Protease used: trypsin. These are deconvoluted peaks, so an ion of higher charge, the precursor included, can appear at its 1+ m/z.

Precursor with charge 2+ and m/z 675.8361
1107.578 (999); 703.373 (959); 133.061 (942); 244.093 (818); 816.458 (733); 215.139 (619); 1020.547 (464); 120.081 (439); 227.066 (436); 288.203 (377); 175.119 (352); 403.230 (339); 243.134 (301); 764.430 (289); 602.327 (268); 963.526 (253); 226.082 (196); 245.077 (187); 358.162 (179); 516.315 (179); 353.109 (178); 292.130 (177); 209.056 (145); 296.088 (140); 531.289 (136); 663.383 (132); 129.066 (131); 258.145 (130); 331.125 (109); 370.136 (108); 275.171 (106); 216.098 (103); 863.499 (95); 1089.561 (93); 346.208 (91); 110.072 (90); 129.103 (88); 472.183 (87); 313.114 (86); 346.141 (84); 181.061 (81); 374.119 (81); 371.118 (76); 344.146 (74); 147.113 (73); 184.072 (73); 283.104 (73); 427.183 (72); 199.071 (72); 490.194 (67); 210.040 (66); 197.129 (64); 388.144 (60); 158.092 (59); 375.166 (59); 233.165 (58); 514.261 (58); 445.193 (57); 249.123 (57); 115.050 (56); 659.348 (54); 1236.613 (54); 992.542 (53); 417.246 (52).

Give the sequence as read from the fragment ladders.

Neutral mass 1349.658 Da (precursor m/z 675.8361, 2+).

We read the y series from the C-terminus, starting from water plus a proton (19.018):
y1 175.119: +156.101 = R
y2 288.203: +113.084 = L/I
y3 417.246: +129.043 = E
y4 531.289: +114.043 = N
y5 602.327: +71.038 = A
y6 703.373: +101.046 = T
y7 816.458: +113.085 = L/I
y8 963.526: +147.068 = F
y9 1020.547: +57.021 = G
y10 1107.578: +87.031 = S
What remains between the final y ion and the whole peptide (MH+)? 243.09 = a gap (could be D + Q, or E + N, or G + W, in either order)

For the b series, read from the N-terminus and start from a proton (1.007):
b2 244.093: +243.086 = a gap (could be D + Q, or E + N, or G + W, in either order)
b3 331.125: +87.032 = S
b4 388.144: +57.019 = G

Sequence with mass gaps: {243.086}SGFLTANELR. Leu and Ile weigh the same, so both are written L.

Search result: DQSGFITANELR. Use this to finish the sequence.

DQ weighs 243.086, for the gap of 243.086.
Its calculated mass is 1349.658 Da, and the precursor gives 1349.658.

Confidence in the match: 99%
Explained peaks: 175.119 -> y1, 288.203 -> y2, 417.246 -> y3, 531.289 -> y4, 602.327 -> y5, 703.373 -> y6, 816.458 -> y7, 963.526 -> y8, 1020.547 -> y9, 1107.578 -> y10, 244.093 -> b2, 331.125 -> b3, 388.144 -> b4, 158.092 -> y1-NH3, 514.261 -> y4-NH3, 1089.561 -> y10-H2O, 226.082 -> b2-H2O, 227.066 -> b2-NH3, 313.114 -> b3-H2O, 370.136 -> b4-H2O, 371.118 -> b4-NH3, 216.098 -> a2, 197.129 -> int. IT-H2O, 215.139 -> int. IT, 243.134 -> int. EL, 292.130 -> int. SGF, 120.081 -> Imm-F